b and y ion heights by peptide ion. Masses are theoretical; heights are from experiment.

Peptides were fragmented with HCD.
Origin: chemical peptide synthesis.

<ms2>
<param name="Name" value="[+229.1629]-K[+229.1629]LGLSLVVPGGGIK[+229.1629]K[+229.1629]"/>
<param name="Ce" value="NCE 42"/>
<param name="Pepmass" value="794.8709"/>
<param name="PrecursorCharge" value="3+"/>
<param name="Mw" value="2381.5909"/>
<mz>294.218 350.760 376.276 379.270 435.812 452.323 479.328 480.834 509.345 535.871 557.871 585.405 587.428 607.405 634.939 700.512 733.534 740.487 757.534 870.618 903.639 957.650 1017.682 1070.734 1114.735 1169.802 1213.803 1268.871</mz>
<intensity>3 3 18 8 18 2 100 3 5 64 38 31 21 5 3 7 9 2 7 7 3 29 6 15 47 13 5 7</intensity>
<ann>"b1++" "b2++" "y1" "b3++" "b4++" "y4++" "b5++" "y5++" "y6++" "b6++" "y7++" "b7++" "b1" "y8++" "b8++" "b2" "y2" "b11++" "b3" "b4" "y4" "b5" "y6" "b6" "y7" "b7" "y8" "b8"</ann>
</ms2>

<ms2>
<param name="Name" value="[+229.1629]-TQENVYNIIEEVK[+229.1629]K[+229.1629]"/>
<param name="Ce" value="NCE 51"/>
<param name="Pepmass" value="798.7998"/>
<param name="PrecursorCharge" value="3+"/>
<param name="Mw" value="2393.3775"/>
<mz>331.218 376.276 416.805 459.276 481.326 588.319 702.362 733.534 801.430 832.602 961.645 964.494 1078.537 1090.687</mz>
<intensity>31 24 2 34 2 55 100 6 34 2 2 11 14 2</intensity>
<ann>"b1" "y1" "y3++" "b2" "y4++" "b3" "b4" "y2" "b5" "y3" "y4" "b6" "b7" "y5"</ann>
</ms2>

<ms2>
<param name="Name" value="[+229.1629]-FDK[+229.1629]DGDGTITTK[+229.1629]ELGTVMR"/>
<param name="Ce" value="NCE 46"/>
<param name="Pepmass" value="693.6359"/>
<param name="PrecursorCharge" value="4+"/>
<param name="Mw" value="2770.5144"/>
<mz>175.119 203.118 306.159 377.239 405.228 425.265 482.779 492.266 506.276 511.290 563.297 568.803 597.314 632.368 647.838 656.373 676.381 682.892 699.387 704.380 754.904 756.089 805.424 818.469 964.550 1136.599</mz>
<intensity>100 5 12 15 8 5 35 50 5 6 20 45 11 7 18 4 32 3 6 5 4 3 14 10 4 5</intensity>
<ann>"y1" "y3++" "y2" "b1" "y3" "b3++" "b4++" "b2" "y4" "b5++" "y5" "b6++" "b7++" "y9++" "b8++" "b12+++" "y6" "y10++" "b13+++" "b9++" "b10++" "b15+++" "y7" "y13++" "b4" "b6"</ann>
</ms2>

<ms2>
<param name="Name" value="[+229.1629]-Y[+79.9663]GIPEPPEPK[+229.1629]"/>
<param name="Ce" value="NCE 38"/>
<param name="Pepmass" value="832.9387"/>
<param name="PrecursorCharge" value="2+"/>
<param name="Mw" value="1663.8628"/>
<mz>376.276 398.742 473.328 530.221 602.371 643.305 699.424 740.358 796.477 869.401 925.519 966.453 1022.572 1192.549</mz>
<intensity>8 9 100 41 6 64 15 3 76 35 2 2 15 5</intensity>
<ann>"y1" "y5++" "y2" "b2" "y3" "b3" "y4" "b4" "y5" "b5" "y6" "b6" "y7" "b8"</ann>
</ms2>

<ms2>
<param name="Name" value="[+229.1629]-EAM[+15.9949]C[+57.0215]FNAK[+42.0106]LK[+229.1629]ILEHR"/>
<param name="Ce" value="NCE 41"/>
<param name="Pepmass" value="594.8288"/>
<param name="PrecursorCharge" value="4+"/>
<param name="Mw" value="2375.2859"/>
<mz>175.119 277.656 312.178 359.213 430.250 441.220 512.827 554.305 569.369 577.285 654.422 667.389 689.940 737.316 746.962 820.496 1069.464</mz>
<intensity>45 7 65 31 100 10 24 18 42 75 35 16 44 38 42 8 9</intensity>
<ann>"y1" "y4++" "y2" "b1" "b2" "y3" "y6++" "y4" "y7++" "b3" "y8++" "y5" "y9++" "b4" "y10++" "y11++" "b7"</ann>
</ms2>

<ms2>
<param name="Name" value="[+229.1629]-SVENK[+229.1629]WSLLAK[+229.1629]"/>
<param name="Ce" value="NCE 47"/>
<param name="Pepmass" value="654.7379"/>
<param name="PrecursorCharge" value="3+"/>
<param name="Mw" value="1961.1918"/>
<mz>317.202 376.276 416.271 447.313 508.811 545.313 560.397 601.850 645.366 659.356 673.481 701.908 709.450 758.450 760.513 946.592 1016.614 1202.693 1289.725</mz>
<intensity>100 85 41 68 23 47 34 12 25 31 15 9 2 4 23 10 6 2 2</intensity>
<ann>"b1" "y1" "b2" "y2" "b5++" "b3" "y3" "b6++" "b7++" "b4" "y4" "b8++" "y8++" "b9++" "y5" "y6" "b5" "b6" "b7"</ann>
</ms2>

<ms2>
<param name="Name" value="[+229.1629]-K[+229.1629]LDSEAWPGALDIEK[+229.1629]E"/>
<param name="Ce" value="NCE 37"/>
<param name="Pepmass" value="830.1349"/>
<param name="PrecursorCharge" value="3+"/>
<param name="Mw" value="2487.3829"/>
<mz>148.060 294.218 350.760 408.273 451.789 505.318 516.310 551.829 587.428 600.837 634.361 644.869 693.395 700.512 721.906 747.445 757.424 815.539 862.472 871.480 902.571 975.556 1031.614 1046.593 1102.651 1103.615 1200.667 1288.730 1386.747</mz>
<intensity>2 5 2 48 9 29 99 100 13 9 31 29 4 4 8 36 4 16 34 2 3 15 28 8 37 23 38 9 2</intensity>
<ann>"y1" "b1++" "b2++" "b3++" "b4++" "y2" "b5++" "b6++" "b1" "y9++" "y3" "b7++" "b8++" "b2" "b9++" "y4" "b10++" "b3" "y5" "b12++" "b4" "y6" "b5" "y7" "b6" "y8" "y9" "b7" "y10"</ann>
</ms2>

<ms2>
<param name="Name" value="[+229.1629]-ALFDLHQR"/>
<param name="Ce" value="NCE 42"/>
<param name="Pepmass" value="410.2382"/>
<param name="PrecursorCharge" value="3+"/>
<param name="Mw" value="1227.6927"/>
<mz>175.119 220.622 277.164 301.207 303.178 414.291 440.236 553.320 561.360 668.347 676.387 815.416</mz>
<intensity>43 68 4 100 57 60 31 8 10 4 24 1</intensity>
<ann>"y1" "y3++" "y4++" "b1" "y2" "b2" "y3" "y4" "b3" "y5" "b4" "y6"</ann>
</ms2>

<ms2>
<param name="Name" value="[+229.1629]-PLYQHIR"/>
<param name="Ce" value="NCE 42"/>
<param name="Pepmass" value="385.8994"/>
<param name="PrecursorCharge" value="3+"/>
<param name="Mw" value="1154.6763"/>
<mz>175.119 213.135 288.203 327.223 425.262 440.307 553.320 603.370 716.384 829.468</mz>
<intensity>89 10 40 15 35 100 13 12 5 1</intensity>
<ann>"y1" "y3++" "y2" "b1" "y3" "b2" "y4" "b3" "y5" "y6"</ann>
</ms2>

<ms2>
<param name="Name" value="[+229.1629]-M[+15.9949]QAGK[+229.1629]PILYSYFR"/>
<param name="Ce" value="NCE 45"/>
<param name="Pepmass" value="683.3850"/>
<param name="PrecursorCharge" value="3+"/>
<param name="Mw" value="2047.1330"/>
<mz>175.119 322.187 377.206 485.251 495.794 572.283 600.862 657.404 708.416 735.346 736.927 772.445 836.475 848.430 961.514 1058.567 1472.846</mz>
<intensity>100 13 6 11 14 17 3 6 6 21 8 22 7 20 7 61 4</intensity>
<ann>"y1" "y2" "b1" "y3" "b5++" "y4" "b7++" "b8++" "y9++" "y5" "y10++" "y11++" "y12++" "y6" "y7" "y8" "y10"</ann>
</ms2>

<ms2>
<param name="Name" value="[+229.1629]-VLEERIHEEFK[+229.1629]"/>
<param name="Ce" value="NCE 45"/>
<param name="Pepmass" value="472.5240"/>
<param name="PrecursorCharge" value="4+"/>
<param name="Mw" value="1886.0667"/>
<mz>262.176 329.239 376.276 412.570 428.758 442.323 485.300 523.344 553.830 571.365 618.351 652.387 700.408 781.429 856.509 918.488 969.593</mz>
<intensity>1 47 87 1 100 28 11 43 19 33 3 11 20 5 2 1 2</intensity>
<ann>"y2++" "b1" "y1" "b8+++" "b5++" "b2" "b6++" "y2" "b7++" "b3" "b8++" "y3" "b4" "y4" "b5" "y5" "b6"</ann>
</ms2>

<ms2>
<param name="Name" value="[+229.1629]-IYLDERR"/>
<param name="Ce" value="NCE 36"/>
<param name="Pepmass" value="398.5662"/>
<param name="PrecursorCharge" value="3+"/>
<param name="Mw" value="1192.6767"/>
<mz>166.114 175.119 230.635 288.148 331.220 343.254 344.690 426.222 460.263 506.318 575.290 619.402 734.429 863.471</mz>
<intensity>18 31 100 2 2 33 1 8 2 25 2 6 24 1</intensity>
<ann>"y2++" "y1" "y3++" "y4++" "y2" "b1" "y5++" "y6++" "y3" "b2" "y4" "b3" "b4" "b5"</ann>
</ms2>

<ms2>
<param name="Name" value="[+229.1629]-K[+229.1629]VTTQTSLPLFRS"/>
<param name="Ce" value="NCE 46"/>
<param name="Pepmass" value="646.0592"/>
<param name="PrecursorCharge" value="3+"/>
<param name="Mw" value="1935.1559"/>
<mz>262.151 294.218 310.182 343.752 394.276 409.219 444.800 508.829 522.303 559.353 587.428 602.869 619.356 659.411 686.497 732.440 787.544 819.472 888.592 920.520 1016.650 1048.579 1117.698 1149.626 1204.730 1250.674 1349.742</mz>
<intensity>45 92 4 46 69 24 60 100 21 75 55 67 77 6 13 28 10 23 7 14 8 8 5 7 4 7 6</intensity>
<ann>"y2" "b1++" "y5++" "b2++" "b3++" "y3" "b4++" "b5++" "y4" "b6++" "b1" "b7++" "y5" "b8++" "b2" "y6" "b3" "y7" "b4" "y8" "b5" "y9" "b6" "y10" "b7" "y11" "y12"</ann>
</ms2>